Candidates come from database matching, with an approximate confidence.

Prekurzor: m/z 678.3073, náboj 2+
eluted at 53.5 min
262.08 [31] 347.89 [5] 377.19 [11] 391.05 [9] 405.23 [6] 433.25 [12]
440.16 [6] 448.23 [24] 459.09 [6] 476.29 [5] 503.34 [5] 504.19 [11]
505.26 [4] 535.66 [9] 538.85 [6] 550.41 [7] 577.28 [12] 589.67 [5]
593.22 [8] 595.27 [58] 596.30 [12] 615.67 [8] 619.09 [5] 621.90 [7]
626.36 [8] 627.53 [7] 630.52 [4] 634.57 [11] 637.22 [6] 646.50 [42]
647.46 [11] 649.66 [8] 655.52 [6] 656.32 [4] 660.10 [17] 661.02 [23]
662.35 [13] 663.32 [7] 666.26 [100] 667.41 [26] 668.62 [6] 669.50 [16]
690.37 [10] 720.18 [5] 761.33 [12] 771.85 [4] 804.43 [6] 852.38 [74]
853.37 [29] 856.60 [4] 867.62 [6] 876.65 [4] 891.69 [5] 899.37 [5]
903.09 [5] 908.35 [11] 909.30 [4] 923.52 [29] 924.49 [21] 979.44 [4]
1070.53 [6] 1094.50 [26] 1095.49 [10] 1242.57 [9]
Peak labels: 666.26 is y6; 852.38 is y7; 595.27 is y5; 262.08 is y2; 853.37 is y7+i; 923.52 is y8; 1094.50 is b10; 667.41 is y6+i; 448.23 is y4; 924.49 is y8+i; 669.50 is precursor-H2O²⁺; 761.33 is b7; 596.30 is y5+i; 433.25 is b4; 577.28 is y5-H2O; 504.19 is b5; 908.35 is b8; 377.19 is y3; 690.37 is b6; 1095.49 is b10+i; 535.66 is y9²⁺; 1242.57 is y11; 593.22 is y10²⁺; 621.90 is y11²⁺; 1070.53 is y9; 405.23 is a4; 476.29 is a5; 979.44 is b9; 505.26 is b5+i; 909.30 is b8+i
Ranked matches:
- IGDM[+15.9949]AWAFADSR - high
Modifications: oxidation on M4
Calculated mass: 1354.5976 Da
Error: +1.8 ppm
Matched intensity: 68%
Backbone bonds with an ion: 10 of 11
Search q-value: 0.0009
From protein: Pyruvate dehydrogenase E1 component (GRAN_2871, A0A4V1L5J8)
Position in protein: 627-638
Residues the ladder does not order: S11-R12

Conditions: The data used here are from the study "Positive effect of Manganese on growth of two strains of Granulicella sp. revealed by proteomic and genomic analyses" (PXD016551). Material from Granulicella sp. was analysed. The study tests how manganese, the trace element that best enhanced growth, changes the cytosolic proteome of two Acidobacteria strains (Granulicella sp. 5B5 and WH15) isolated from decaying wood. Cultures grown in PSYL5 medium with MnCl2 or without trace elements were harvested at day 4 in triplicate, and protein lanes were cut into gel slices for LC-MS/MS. Conditions of this sample: strain: WH15; genome: CP042596; material: cells (cytosolic protein extract); time: day 4 of growth; medium: PSYL5 medium. The digestion used trypsin. Spectra from LTQ Orbitrap Velos, fragmentation method CID. MS2 resolution: low (0.5 m/z tolerance).